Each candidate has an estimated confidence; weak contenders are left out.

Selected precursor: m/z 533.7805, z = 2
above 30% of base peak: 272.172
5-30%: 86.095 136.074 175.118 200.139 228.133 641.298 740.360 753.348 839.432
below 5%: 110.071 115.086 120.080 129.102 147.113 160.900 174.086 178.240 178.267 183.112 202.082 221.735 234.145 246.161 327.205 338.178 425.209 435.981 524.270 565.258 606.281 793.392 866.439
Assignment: NIVVTDSYR
Assignment confidence: 99%
Modifications: none | Error: +0.9 ppm | Matched intensity: 42% | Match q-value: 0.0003
Annotation: {"86.095": "imm L/I", "136.074": "imm Y", "175.118": "y_1", "200.139": "a_2", "228.133": "b_2", "327.205": "b_3", "338.178": "y_2", "425.209": "y_3", "641.298": "y_5", "740.360": "y_6", "839.432": "y_7"}

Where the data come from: Sample conditions: organism: Saccharomyces cerevisiae. Enzymatic digestion was performed using trypsin. Fragmentation method: HCD.